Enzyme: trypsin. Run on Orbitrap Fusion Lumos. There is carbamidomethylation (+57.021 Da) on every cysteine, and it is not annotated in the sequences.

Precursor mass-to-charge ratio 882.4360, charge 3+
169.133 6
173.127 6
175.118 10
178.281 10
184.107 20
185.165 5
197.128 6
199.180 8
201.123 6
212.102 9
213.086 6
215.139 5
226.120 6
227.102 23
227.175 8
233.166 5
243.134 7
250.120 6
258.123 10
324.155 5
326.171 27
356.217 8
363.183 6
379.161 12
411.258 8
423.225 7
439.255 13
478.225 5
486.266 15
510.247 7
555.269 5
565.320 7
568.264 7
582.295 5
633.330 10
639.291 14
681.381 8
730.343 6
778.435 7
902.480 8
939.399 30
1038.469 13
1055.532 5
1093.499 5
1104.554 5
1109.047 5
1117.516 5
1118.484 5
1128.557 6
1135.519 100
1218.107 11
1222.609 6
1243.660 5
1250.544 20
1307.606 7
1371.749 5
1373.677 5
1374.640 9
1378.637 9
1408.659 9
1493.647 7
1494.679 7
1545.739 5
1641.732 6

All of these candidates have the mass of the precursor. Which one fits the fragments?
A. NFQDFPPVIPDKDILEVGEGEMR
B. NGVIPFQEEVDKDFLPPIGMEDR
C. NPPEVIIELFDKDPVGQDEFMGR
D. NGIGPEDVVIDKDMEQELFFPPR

C - NPPEVIIELFDKDPVGQDEFMGR. Compare the matched b and y ions: 3 for A, 1 for B, 12 for C and 3 for D.

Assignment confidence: 99%
Fragment assignments: y10 at 1135.52 | y8 at 939.40 | PEV internal at 326.17 | PE internal at 227.10 | a2 at 184.11 | y11 at 1250.54 | y5 at 639.29 | y9 at 1038.47 | PEVI internal at 439.26 | y1 at 175.12 | b6-NH3 at 633.33 | y12 at 1378.64 | b2 at 212.10 | II internal at 227.18 | PEVIIE internal at 681.38 | II-CO internal at 199.18 | IIE internal at 356.22 | PPEV internal at 423.23 | y10^2 at 568.26 | y4 at 510.25 | IE internal at 243.13 | DP internal at 213.09 | PV-CO internal at 169.13 | PV internal at 197.13 | y3 at 363.18 | y10-H2O at 1117.52 | y10-NH3 at 1118.48 | IE-CO internal at 215.14 | y19^2 at 1104.55 | PPE internal at 324.16